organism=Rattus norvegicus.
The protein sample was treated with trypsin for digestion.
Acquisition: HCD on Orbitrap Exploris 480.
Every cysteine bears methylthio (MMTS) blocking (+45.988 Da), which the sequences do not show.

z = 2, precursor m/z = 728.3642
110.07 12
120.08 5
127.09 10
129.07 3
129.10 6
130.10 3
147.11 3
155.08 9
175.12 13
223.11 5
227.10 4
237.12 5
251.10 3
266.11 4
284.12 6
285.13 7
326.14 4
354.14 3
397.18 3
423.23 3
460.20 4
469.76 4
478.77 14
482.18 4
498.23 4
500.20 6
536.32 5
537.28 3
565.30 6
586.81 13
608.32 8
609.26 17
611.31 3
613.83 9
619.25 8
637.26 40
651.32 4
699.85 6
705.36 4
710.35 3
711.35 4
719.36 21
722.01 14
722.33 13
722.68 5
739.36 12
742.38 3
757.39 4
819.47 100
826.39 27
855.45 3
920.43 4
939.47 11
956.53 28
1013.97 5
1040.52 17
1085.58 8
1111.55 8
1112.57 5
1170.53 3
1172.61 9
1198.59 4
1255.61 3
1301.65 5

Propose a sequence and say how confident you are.
- GPESEHPSVTLFR, probability 99%

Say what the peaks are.
819.47 y7; 637.26 b6; 956.53 y8; 719.36 precursor-H2O++; 609.26 a6; 478.77 y8++; 175.12 y1; 586.81 y10++; 110.07 Imm-H; 127.09 a2; 1172.61 y10; 155.08 b2; 1085.58 y9; 619.25 b6-H2O; 500.20 b5; 699.85 y12++; 284.12 b3; 536.32 y4; 1301.65 y11; 120.08 Imm-F; 469.76 y8-H2O++; 482.18 b5-H2O; 651.32 y11++; 266.11 b3-H2O; 227.10 internal PE; 354.14 internal SEH

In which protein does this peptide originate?
Aminoacylase-1A (Acy1a, Q6AYS7), residues 5 to 17 (not unique: other genes encoding it, 2).